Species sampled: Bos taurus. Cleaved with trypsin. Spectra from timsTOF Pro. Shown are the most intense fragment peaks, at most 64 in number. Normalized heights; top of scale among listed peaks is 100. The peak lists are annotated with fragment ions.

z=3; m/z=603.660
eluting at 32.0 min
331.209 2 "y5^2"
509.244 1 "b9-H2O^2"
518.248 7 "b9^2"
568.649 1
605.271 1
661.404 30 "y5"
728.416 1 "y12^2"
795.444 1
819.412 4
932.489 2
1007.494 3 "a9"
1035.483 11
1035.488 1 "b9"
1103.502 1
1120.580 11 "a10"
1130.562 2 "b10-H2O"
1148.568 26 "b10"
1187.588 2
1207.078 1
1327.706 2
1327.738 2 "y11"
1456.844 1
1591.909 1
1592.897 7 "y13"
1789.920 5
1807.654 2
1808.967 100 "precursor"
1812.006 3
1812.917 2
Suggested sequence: SEHKLSTDHIPILYR [good, 90%]
PTMs: none
Elemental formula: C81H129N23O24
Explained intensity: 83%
Cleavages seen: 5 of 14
Stretches of unproven order: S1-E2, L5-H9, P11-R15